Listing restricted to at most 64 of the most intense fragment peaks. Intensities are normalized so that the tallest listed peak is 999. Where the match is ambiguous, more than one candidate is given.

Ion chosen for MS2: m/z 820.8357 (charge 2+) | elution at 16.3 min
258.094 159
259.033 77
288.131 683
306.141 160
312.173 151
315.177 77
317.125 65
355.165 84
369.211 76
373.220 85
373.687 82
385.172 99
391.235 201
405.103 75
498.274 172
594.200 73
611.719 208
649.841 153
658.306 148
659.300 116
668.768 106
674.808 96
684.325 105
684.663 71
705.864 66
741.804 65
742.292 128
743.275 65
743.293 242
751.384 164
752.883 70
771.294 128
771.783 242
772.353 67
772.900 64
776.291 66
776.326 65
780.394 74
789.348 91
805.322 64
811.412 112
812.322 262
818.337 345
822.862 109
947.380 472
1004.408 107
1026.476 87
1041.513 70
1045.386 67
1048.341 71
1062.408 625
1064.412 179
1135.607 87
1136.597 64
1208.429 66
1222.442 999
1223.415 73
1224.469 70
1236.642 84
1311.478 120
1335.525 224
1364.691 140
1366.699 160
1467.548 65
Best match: GTFIC(cam)DEC(cam)C(cam)SVHR (secure)
Precursor mass error: +1.7 ppm; Share of listed intensity explained: 50%; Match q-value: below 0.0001; Taxon: Mus musculus; Stretches of unproven order: G1-T2, S10-V11, H12-R13
Assigned peaks: 288.131 (b(3)-18); 306.141 (b(3)); 312.173 (y(2)); 405.103 (int C(cam)DE); 498.274 (y(4)); 611.719 (y(9)^2); 658.306 (y(5)); 741.804 (y(11)^2); 805.322 (b(7)-18); 812.322 (prec-17^2); 818.337 (y(6)); 947.380 (y(7)); 1045.386 (y(8)-17); 1062.408 (y(8)); 1222.442 (y(9)); 1311.478 (b(11)-18); 1335.525 (y(10))

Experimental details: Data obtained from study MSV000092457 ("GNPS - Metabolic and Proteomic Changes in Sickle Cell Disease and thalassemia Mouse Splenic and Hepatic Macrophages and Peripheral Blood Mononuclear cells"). Sample organism: Mus musculus. Macrophages isolated from spleen and liver, plus peripheral blood mononuclear cells, from mice; metabolomic and proteomic LC-MS on a timsTOF Pro 2. Experimental condition: material: spleen macrophages; health: beta-thalassemia; genotype: Hbbth3/+ (heterozygous beta1/beta2 globin deletion). Cleaved with trypsin. Instrument: timsTOF Pro 2.